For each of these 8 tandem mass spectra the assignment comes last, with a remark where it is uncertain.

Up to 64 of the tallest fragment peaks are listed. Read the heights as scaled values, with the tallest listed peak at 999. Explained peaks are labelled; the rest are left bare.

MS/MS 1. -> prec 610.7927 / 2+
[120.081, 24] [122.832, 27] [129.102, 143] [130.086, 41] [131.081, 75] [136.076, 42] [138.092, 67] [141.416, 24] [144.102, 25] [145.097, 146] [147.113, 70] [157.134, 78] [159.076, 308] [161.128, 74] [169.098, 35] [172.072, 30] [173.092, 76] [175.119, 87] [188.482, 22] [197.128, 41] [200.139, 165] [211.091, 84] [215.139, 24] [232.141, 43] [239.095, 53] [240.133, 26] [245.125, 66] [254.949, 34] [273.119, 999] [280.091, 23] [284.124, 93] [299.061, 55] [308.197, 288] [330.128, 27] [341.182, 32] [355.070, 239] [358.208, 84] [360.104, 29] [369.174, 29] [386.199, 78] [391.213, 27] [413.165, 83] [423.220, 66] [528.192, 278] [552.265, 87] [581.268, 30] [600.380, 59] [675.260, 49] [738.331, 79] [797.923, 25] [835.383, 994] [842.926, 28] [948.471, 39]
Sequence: no reliable match
Neutral mass: 1219.571 Da

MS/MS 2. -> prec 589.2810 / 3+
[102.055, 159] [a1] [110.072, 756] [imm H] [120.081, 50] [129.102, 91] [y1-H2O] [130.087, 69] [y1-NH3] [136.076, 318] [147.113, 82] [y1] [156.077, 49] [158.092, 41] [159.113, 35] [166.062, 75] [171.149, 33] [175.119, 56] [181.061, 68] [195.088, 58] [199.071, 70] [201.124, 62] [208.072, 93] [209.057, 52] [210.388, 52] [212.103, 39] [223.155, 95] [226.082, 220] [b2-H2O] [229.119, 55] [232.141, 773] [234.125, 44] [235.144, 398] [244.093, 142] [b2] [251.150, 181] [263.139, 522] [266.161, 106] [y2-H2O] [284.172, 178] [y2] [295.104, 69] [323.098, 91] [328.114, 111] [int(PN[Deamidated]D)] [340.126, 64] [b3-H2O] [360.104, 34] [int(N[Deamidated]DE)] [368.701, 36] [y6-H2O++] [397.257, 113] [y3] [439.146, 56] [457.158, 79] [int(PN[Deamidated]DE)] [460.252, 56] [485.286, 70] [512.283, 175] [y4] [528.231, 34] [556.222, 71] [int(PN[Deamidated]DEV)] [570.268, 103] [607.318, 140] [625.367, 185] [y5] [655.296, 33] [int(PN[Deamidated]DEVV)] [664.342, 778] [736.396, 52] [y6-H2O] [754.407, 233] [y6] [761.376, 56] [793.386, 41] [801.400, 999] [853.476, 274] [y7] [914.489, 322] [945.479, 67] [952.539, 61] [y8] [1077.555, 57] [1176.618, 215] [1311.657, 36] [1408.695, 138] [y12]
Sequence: ENNPN[Deamidated]DEVVELDLHK
Confidence in the match: 90%
Modifications: deamidation on N5; Elemental formula: C74H116N20O30; Bonds covered: 10 of 14; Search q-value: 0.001; Species: Bacillus subtilis; Neutral mass: 1764.821 Da

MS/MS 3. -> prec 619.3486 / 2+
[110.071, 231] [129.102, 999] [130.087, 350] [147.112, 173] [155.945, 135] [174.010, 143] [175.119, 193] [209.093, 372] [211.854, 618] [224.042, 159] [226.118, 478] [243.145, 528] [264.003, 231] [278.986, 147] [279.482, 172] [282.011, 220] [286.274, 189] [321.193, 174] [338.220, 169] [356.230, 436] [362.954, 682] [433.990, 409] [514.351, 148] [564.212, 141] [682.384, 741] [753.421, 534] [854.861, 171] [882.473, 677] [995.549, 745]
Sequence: no peptide assigned
Neutral mass: 1236.683 Da

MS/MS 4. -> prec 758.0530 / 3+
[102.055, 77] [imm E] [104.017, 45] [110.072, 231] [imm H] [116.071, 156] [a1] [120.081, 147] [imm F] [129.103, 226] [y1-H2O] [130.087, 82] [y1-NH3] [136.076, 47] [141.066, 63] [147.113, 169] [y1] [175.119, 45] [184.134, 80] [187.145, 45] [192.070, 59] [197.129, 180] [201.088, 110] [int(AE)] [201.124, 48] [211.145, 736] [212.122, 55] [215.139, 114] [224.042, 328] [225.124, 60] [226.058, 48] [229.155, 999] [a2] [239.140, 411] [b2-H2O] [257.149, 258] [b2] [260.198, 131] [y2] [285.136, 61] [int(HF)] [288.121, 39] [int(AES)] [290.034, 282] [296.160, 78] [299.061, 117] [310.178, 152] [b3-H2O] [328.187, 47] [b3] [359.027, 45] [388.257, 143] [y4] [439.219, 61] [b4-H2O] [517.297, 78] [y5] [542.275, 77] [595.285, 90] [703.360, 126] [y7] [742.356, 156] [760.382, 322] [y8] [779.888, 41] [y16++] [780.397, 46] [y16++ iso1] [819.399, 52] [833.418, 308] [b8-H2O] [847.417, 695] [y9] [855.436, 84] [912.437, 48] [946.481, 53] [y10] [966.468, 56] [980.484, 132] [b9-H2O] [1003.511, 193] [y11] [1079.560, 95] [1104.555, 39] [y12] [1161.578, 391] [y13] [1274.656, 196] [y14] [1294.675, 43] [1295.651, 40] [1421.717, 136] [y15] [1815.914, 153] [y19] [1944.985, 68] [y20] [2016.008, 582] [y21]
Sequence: E[Methyl]LAESGIHFIGTGVSGGEEGALK
Confidence in the match: 90%
Modifications: methylation on E1; Elemental formula: C99H158N26O35; Bonds covered: 17 of 22; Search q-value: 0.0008; Species: Bacillus subtilis; Neutral mass: 2271.137 Da

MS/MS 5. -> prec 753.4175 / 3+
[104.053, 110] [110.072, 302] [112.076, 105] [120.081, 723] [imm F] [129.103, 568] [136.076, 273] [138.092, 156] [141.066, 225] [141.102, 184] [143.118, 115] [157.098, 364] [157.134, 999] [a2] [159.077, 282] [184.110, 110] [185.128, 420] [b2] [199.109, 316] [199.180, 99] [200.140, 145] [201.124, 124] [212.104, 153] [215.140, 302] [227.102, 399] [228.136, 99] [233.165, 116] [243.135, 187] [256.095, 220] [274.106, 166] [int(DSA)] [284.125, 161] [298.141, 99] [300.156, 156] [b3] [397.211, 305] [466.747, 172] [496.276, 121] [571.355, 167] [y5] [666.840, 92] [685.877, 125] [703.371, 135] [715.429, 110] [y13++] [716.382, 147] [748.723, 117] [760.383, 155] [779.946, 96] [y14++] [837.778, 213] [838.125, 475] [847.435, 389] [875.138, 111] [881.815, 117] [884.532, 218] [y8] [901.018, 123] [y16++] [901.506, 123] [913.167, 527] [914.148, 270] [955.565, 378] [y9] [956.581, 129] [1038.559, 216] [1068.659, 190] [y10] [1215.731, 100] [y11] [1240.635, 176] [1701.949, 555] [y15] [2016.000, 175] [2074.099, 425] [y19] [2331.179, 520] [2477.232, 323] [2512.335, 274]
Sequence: AIDSAVE[Methyl]ELTFIAGQKPVVTR
Confidence in the match: 80%
Other candidates: AIDSAVEE[Methyl]LTFIAGQKPVVTR, 10%
Positional isomers that this scan does not fully resolve.
Species: Bacillus subtilis; Neutral mass: 2257.231 Da

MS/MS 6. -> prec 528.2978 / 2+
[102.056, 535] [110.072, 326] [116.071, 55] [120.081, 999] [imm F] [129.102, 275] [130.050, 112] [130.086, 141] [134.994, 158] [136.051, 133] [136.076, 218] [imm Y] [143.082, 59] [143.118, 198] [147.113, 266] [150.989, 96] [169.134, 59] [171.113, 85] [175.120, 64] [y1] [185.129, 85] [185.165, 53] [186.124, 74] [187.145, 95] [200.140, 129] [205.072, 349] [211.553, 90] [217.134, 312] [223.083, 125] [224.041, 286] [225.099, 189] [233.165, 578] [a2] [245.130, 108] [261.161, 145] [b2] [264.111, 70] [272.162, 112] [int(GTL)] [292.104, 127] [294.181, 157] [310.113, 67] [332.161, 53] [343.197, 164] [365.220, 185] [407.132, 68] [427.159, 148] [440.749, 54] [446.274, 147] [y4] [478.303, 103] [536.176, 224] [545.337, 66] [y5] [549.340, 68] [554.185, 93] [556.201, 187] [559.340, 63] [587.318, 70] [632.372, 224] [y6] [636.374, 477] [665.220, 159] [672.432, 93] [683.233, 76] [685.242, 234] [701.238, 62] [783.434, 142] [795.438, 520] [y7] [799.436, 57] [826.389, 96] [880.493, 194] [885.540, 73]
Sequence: FLYSVGTLR
Confidence in the match: 85%
Other candidates: something else, 15%
Modifications: none; Elemental formula: C50H78N12O13; Bonds covered: 5 of 8; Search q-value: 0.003; Species: Bacillus subtilis; Neutral mass: 1054.581 Da; Cleavage: one end was not made by the enzyme

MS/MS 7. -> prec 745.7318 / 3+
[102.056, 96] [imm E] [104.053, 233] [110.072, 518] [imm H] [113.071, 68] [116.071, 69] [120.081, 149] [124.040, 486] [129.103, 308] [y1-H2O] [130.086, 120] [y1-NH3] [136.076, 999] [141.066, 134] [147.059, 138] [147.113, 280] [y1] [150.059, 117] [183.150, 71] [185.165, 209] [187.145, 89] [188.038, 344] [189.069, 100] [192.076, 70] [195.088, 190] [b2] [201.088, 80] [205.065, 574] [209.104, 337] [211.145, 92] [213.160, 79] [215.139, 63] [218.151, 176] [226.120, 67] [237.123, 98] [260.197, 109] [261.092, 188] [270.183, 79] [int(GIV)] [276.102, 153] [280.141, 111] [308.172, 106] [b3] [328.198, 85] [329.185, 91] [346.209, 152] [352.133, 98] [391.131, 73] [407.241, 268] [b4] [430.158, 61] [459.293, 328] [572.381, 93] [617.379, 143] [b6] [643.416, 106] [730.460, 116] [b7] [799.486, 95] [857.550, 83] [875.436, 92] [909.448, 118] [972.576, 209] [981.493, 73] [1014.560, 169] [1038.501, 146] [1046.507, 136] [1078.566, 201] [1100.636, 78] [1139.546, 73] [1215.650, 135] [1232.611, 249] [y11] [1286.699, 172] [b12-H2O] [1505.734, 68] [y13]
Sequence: HGIVPIIC[+71.0371]VGE[+14.0157]TLEEREAGK
Confidence in the match: 15%
Other candidates: HGIVPIIC[+71.0371]VGETLE[+14.0157]EREAGK, 5%; HGIVPIIC[+71.0371]VGETLEE[+14.0157]REAGK, 5%; HGIVPIIC[+71.0371]VGETLEERE[+14.0157]AGK, 5%; something else, 70%
Positional isomers that this scan does not fully resolve.
Neutral mass: 2234.174 Da

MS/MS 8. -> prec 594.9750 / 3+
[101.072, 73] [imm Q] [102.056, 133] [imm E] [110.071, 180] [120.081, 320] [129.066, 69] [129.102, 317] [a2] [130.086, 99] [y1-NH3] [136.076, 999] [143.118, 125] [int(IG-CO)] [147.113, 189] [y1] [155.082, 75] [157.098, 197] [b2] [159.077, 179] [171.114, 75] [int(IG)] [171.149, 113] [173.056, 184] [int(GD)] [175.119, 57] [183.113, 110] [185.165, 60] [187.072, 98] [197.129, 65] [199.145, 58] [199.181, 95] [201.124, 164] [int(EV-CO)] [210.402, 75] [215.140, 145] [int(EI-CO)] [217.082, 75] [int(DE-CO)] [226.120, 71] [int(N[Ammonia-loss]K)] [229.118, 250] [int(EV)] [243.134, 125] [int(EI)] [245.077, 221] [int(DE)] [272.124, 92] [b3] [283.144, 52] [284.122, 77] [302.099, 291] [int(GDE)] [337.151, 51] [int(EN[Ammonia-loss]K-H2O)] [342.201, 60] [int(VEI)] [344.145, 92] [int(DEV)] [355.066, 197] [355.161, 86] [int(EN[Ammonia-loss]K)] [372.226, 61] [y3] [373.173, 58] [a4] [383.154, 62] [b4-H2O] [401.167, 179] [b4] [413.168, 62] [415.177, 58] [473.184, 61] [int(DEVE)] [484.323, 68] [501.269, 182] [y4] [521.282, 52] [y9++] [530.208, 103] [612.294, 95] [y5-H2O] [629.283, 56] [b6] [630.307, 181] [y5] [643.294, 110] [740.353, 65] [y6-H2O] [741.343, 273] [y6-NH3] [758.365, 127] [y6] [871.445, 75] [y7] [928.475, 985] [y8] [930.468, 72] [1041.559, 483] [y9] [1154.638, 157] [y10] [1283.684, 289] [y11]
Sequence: VGDEVEIIGLQEEN[Ammonia-loss]KK
Confidence in the match: 70%
Other candidates: something else, 30%
Neutral mass: 1781.903 Da

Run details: In terms of species, the sample is from Bacillus subtilis subsp. subtilis str. 168. The peptides come from proteins digested with trypsin. Instrument used: Q Exactive.